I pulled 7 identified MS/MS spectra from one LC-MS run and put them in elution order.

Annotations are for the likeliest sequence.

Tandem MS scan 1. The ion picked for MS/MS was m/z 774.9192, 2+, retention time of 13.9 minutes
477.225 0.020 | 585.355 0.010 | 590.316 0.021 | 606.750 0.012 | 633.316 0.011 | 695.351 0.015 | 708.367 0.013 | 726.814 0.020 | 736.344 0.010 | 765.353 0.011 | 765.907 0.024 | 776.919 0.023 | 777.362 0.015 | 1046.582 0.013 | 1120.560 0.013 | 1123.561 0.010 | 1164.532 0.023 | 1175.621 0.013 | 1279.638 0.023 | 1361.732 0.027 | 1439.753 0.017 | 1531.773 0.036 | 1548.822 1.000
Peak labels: 477.225 (y4), 590.316 (y5), 1046.582 (y9), 1175.621 (y10), 765.907 (p-H2O 2+), 1548.822 (p)
Rank 1: STGKENKITITNDK (strong)
Modifications: none | Calculated monoisotopic mass: 1547.8155 Da | Bonds covered: 4 of 13 | Neutral mass: 1547.824 Da

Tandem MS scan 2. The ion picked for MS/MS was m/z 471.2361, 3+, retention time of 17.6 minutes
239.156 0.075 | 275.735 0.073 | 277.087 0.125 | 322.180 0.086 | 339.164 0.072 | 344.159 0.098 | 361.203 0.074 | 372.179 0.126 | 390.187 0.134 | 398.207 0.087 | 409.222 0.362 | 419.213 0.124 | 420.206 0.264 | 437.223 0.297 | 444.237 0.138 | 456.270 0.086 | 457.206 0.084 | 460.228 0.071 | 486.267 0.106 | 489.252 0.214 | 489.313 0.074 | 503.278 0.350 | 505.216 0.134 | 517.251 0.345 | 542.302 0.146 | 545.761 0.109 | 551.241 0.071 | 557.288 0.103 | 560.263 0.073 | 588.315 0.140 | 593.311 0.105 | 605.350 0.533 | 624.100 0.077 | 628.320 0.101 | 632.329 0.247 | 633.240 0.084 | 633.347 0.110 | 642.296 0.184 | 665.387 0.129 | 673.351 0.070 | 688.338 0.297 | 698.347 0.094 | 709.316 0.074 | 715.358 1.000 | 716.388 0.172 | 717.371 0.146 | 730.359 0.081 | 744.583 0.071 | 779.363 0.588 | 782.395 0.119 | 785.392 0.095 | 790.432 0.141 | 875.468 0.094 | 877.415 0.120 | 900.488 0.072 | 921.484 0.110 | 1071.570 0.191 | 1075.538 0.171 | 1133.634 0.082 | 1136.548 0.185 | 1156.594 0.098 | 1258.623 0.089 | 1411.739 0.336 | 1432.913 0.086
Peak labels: 503.278 (y4), 632.329 (y5), 779.363 (y6), 390.187 (y6 2+), 437.223 (b4), 633.347 (b6), 1136.548 (b10), 715.358 (y6-CH4SO), 419.213 (b4-H2O), 420.206 (b4-NH3), 517.251 (b5-NH3), 716.388 (b7-CH4SO), 560.263 (b10-NH3 2+), 605.350 (a6)
Rank 1: HGKNPVM[Oxidation]ELNEK (strong)
Modifications: oxidation on M7 | Calculated monoisotopic mass: 1410.6925 Da | Bonds covered: 5 of 11 | Source protein: Interleukin enhancer-binding factor 3 (ILF3, Q12906) | Neutral mass: 1410.686 Da

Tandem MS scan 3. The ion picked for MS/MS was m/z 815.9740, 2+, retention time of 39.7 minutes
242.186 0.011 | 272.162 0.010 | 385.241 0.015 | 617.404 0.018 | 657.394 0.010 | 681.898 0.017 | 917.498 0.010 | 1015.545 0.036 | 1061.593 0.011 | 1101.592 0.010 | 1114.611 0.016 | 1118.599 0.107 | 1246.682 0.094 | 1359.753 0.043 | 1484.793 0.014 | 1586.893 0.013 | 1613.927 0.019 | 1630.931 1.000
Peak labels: 1061.593 (y10), 1118.599 (y11), 1246.682 (y12), 272.162 (b3), 385.241 (b4), 657.394 (b7), 1015.545 (b11), 1114.611 (b12), 1101.592 (y11-NH3), 1630.931 (p)
Rank 1: TGLIKGSGTAEVELKK (strong)
Modifications: none | Calculated monoisotopic mass: 1629.9301 Da | Bonds covered: 7 of 15 | Source protein: Pyruvate kinase PKM (PKM, P14618) | Neutral mass: 1629.933 Da

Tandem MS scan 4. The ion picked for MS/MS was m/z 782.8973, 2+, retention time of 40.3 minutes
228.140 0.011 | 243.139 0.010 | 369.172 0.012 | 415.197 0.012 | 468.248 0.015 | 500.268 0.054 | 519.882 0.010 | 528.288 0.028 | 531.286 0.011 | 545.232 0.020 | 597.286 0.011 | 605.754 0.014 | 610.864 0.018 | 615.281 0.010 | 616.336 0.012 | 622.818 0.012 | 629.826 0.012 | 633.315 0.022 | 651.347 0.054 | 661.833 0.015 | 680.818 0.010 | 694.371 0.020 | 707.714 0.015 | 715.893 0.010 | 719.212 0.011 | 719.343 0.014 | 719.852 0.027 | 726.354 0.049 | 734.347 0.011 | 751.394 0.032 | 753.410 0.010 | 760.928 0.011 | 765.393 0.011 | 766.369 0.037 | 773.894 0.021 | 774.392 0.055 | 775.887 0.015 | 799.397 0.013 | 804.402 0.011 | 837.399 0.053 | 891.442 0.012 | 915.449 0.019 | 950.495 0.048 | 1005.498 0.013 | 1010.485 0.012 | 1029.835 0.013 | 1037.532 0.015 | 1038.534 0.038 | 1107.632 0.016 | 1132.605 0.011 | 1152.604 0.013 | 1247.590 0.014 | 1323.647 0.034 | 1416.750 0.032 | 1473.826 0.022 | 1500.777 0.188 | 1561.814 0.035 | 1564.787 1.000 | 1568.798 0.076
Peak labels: 651.347 (y6), 766.369 (y7), 837.399 (y8), 950.495 (y9), 1037.532 (y10), 633.315 (y12 2+), 661.833 (y13 2+), 726.354 (y14 2+), 1132.605 (y11-H2O), 597.286 (b6-H2O), 615.281 (b12-NH3 2+), 773.894 (p-H2O 2+), 774.392 (p-NH3 2+), 1564.787 (p)
Rank 1: LEGDLSLADKGM[Oxidation]TAK (very strong)
Modifications: oxidation on M12 | Calculated monoisotopic mass: 1563.7814 Da | Bonds covered: 8 of 14 | Source protein: Protein AHNAK2 (AHNAK2, Q8IVF2) | Neutral mass: 1563.780 Da

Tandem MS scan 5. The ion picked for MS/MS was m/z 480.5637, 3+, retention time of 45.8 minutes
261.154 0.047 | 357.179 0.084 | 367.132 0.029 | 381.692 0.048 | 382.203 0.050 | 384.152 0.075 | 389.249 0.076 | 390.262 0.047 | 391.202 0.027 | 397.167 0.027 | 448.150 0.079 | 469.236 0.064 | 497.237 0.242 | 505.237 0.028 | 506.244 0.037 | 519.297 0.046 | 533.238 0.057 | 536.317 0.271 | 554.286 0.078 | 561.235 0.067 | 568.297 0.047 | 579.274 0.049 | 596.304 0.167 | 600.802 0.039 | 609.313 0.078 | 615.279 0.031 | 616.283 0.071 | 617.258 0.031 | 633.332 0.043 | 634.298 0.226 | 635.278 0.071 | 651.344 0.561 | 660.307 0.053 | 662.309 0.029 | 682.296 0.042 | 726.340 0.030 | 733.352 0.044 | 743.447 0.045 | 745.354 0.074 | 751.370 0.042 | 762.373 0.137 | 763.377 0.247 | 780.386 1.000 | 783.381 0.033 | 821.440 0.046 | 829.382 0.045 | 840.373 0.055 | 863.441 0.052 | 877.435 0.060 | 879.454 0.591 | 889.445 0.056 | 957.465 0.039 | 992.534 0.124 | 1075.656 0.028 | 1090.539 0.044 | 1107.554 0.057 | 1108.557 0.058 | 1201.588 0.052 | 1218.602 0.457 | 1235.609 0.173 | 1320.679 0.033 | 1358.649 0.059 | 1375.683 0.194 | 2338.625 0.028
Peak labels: 261.154 (y2), 389.249 (y3), 536.317 (y4), 651.344 (y5), 780.386 (y6), 879.454 (y7), 992.534 (y8), 1107.554 (y9), 554.286 (y9 2+), 1235.609 (y10), 448.150 (b4), 561.235 (b5), 660.307 (b6), 519.297 (y4-NH3), 633.332 (y5-H2O), 762.373 (y6-H2O), 381.692 (y6-H2O 2+), 1090.539 (y9-NH3), 1218.602 (y10-NH3), 609.313 (y10-H2O 2+), 384.152 (b4-CH4SO), 497.237 (b5-CH4SO), 596.304 (b6-CH4SO), 840.373 (b8-CH4SO), 533.238 (a5), 505.237 (internal DFKN), 1108.557 (y9 13C)
Rank 1: GM[Oxidation]QDLVEDFKNK (very strong)
Modifications: oxidation on M2 | Calculated monoisotopic mass: 1438.6762 Da | Bonds covered: 9 of 11 | Source protein: Keratin, type II cytoskeletal 6A (KRT6A, P02538) | Neutral mass: 1438.669 Da

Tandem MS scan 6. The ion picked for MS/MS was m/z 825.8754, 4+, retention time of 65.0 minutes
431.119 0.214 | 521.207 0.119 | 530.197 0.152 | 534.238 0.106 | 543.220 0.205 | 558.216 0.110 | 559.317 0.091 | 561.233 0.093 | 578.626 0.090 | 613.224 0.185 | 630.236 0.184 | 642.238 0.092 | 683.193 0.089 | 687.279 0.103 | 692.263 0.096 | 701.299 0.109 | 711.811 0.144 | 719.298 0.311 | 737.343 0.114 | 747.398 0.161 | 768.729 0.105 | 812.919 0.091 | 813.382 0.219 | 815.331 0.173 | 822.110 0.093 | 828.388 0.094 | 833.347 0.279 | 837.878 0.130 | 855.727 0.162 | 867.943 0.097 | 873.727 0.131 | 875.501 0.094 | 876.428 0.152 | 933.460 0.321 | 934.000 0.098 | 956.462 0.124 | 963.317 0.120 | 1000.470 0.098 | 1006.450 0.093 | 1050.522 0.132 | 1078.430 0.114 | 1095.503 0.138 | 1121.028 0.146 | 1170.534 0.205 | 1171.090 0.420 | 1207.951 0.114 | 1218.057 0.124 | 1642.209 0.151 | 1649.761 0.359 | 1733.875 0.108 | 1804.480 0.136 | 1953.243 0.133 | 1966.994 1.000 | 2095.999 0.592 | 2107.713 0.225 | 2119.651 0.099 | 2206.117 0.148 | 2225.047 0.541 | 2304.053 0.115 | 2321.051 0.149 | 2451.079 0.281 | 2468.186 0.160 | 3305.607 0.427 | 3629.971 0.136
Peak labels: 875.501 (y7), 559.317 (y9 2+), 747.398 (y12 2+), 933.460 (y15 2+), 1966.994 (y16), 2095.999 (y17), 2225.047 (y18), 1170.534 (y19 2+), 2468.186 (y20), 561.233 (b5), 719.298 (b7), 833.347 (b8), 1733.875 (y14-NH3), 2451.079 (y20-NH3), 431.119 (b4-NH3), 543.220 (b5-H2O), 701.299 (b7-H2O), 815.331 (b8-H2O)
Rank 1: QGM[Oxidation]DLSANQDEETDQETFQLEIDRDTKK (strong)
Modifications: oxidation on M3 | Calculated monoisotopic mass: 3299.4736 Da | Bonds covered: 11 of 27 | Source protein: Fascin (FSCN1, Q16658) | Neutral mass: 3299.472 Da

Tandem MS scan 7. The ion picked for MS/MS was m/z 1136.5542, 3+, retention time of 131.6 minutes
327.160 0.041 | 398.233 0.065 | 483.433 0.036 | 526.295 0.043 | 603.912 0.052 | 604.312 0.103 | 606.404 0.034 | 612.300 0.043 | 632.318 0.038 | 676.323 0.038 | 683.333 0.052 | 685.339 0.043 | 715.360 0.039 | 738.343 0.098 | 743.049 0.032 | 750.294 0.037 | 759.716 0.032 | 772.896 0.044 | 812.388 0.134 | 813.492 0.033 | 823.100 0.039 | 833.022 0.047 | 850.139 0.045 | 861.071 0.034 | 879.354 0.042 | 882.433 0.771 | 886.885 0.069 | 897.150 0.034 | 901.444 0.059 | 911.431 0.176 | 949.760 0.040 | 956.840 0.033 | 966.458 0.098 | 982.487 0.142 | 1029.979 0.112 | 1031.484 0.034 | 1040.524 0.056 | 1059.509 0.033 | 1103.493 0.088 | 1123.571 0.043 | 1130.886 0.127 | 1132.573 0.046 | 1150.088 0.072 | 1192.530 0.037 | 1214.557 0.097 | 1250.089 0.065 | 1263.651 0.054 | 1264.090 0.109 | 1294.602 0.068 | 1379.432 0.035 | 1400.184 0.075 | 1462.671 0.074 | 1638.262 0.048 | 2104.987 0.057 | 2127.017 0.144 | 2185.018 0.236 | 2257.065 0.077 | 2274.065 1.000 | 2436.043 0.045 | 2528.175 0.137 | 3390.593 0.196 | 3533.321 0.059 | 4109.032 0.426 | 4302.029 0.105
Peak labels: 398.233 (y4), 526.295 (y6), 612.300 (b7), 683.333 (b8), 812.388 (b9), 911.431 (b10), 982.487 (b11), 1029.979 (b20 2+), 2274.065 (b23), 1214.557 (b25 2+), 1264.090 (b26 2+), 2185.018 (b22-H2O), 1130.886 (p-NH3 3+)
Rank 1: [Acetyl]-AAGVEAAAEVAATEIKM[Oxidation]EEESGAPGVPSGNGAPGPK (strong)
Modifications: acetylation on the N-terminus and oxidation on M17 | Calculated monoisotopic mass: 3406.6198 Da | Bonds covered: 11 of 35 | Source protein: Heterogeneous nuclear ribonucleoprotein M (HNRNPM, P52272) | Neutral mass: 3406.641 Da

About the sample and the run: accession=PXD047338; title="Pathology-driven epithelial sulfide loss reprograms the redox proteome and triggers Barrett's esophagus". The sample derives from Homo sapiens. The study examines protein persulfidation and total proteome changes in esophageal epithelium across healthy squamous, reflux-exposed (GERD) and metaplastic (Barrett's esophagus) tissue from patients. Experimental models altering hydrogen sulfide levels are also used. Biopsies lysed in HEN buffer with NBF-Cl; persulfidated proteins enriched (dimedone-based switch) or total proteome after methanol/chloroform precipitation; trypsin digestion, HLB desalting; nanoLC C18 gradient, timsTOF Pro 2 PASEF DDA; PEAKS Online. The digestion used trypsin. Measurements were performed with timsTOF Pro 2 as the instrument.